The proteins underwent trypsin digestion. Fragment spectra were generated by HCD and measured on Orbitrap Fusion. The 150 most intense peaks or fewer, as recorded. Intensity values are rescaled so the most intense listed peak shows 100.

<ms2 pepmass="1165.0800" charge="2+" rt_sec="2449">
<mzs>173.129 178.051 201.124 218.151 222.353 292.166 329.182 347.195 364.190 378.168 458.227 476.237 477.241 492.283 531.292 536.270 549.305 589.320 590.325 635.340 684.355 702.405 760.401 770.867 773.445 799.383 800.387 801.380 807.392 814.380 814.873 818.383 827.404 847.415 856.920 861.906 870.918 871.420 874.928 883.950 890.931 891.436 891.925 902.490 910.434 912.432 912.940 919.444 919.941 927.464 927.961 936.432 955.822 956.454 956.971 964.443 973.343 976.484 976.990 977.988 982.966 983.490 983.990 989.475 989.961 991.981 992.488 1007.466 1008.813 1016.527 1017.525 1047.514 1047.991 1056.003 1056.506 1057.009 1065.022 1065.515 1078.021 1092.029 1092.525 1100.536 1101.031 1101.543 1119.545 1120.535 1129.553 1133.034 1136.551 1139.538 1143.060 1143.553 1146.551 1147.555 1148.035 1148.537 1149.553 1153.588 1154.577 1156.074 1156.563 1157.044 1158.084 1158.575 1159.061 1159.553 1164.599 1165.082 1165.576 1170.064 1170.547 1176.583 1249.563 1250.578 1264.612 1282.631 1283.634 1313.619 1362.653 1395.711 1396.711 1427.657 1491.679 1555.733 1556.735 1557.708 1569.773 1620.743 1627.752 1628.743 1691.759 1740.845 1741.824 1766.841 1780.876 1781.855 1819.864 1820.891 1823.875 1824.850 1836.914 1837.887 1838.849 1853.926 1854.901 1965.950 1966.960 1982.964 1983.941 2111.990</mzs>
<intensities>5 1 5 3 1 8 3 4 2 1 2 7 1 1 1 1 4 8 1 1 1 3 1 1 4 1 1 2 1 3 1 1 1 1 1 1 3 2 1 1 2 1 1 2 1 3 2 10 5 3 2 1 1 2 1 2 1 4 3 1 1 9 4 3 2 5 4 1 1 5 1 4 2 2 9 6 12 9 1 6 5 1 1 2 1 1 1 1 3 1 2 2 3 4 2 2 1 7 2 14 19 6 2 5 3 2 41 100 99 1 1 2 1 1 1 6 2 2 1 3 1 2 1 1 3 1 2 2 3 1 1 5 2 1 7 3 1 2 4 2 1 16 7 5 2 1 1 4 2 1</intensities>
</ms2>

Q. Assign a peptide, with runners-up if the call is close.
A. TVYKGPNC(+71.04)IEHNEALLEEAK
Match probability: 0.90
Runners-up: -

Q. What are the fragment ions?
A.
* 173.13 = a2
* 201.12 = b2
* 218.15 = y2
* 292.17 = internal-YK
* 329.18 = y3-H2O
* 347.20 = y3
* 364.19 = b3
* 458.23 = y4-H2O
* 476.24 = y4
* 477.24 = y4 13C
* 492.28 = b4
* 531.29 = b5-H2O
* 549.31 = b5
* 589.32 = y5
* 590.33 = y5 13C
* 702.41 = y6
* 760.40 = b7
* 773.45 = y7
* 814.38 = b14^2
* 861.91 = b15-H2O^2
* 870.92 = b15^2
* 871.42 = b15^2 13C
* 890.93 = y15^2
* 891.44 = y15^2 13C
* 902.49 = y8
* 910.43 = y16-H2O^2
* 919.44 = y16^2
* 919.94 = y16^2 13C
* 927.46 = b16^2
* 927.96 = b16^2 13C
* 982.97 = b17-H2O^2
* 983.49 = y17^2
* 983.99 = y17^2 13C
* 991.98 = b17^2
* 992.49 = b17^2 13C
* 1016.53 = y9
* 1017.53 = y9 13C
* 1047.51 = b9
* 1047.99 = b18-NH3^2
* 1056.00 = y18-H2O^2
* 1056.51 = b18^2
* 1057.01 = b18^2 13C
* 1065.02 = y18^2
* 1065.52 = y18^2 13C
* 1092.03 = b19^2
* 1092.53 = b19^2 13C
* 1136.55 = y10-NH3
* 1153.59 = y10
* 1156.07 = prec-H2O^2
* 1158.58 = b10-H2O
* 1165.08 = prec^2
* 1165.58 = prec^2 13C
* 1176.58 = b10
* 1264.61 = y11-H2O
* 1282.63 = y11
* 1283.63 = y11 13C
* 1313.62 = b11
* 1395.71 = y12
* 1396.71 = y12 13C
* 1427.66 = b12
* 1556.74 = b13
* 1569.77 = y13
* 1627.75 = b14
* 1628.74 = b14 13C
* 1740.85 = b15
* 1780.88 = y15
* 1819.86 = y16-H2O
* 1836.91 = b16-NH3
* 1837.89 = y16
* 1853.93 = b16
* 1965.95 = y17
* 1966.96 = y17 13C
* 1982.96 = b17
* 2111.99 = b18

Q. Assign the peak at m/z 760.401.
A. That's b7 at m/z 760.401, in other words the first 7 residues (TVYKGPN), charge 1+.

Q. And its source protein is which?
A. Receptor-interacting serine/threonine-protein kinase 1 (RIPK1, Q13546), residues 46 to 65.

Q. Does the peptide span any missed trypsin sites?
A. Cleavage was missed after K4, for a total of 1.